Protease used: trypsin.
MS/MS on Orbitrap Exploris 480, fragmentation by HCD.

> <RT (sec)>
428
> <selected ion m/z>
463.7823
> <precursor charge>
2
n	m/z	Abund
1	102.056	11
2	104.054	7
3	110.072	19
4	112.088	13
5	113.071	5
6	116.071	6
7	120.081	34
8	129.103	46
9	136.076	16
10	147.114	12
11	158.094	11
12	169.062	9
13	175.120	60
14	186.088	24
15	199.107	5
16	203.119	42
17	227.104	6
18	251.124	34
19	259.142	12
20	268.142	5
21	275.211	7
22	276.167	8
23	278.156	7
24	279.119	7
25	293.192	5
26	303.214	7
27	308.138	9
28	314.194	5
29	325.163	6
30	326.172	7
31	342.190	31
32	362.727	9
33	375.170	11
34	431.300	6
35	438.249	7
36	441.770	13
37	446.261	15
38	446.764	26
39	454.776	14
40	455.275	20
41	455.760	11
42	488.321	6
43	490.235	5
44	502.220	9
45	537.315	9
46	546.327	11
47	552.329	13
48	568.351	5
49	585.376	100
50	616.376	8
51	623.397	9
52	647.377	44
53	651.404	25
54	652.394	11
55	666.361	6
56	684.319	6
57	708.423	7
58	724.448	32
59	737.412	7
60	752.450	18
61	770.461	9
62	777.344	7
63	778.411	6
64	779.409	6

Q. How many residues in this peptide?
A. The peptide is 8 residues long.

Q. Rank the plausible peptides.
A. GQRPIVTR (near certain, 99%)

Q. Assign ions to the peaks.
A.
  112.088 imm R-NH3
  158.094 a2
  169.062 b2-NH3
  175.120 y1
  186.088 b2
  259.142 y2-NH3
  276.167 y2
  293.192 y5++
  314.194 a3
  325.163 b3-NH3
  342.190 b3
  362.727 y6-NH3++
  454.776 precursor-H2O++
  455.275 precursor-NH3++
  488.321 y4
  552.329 b5
  568.351 y5-NH3
  585.376 y5
  651.404 b6
  724.448 y6-NH3
  752.450 b7

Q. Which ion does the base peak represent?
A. Ion: y5. m/z: 585.376. Corresponds to the last 5 residues (PIVTR), charge 1+.

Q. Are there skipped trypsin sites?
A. None.

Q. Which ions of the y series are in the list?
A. y1, y2, y4 and y5.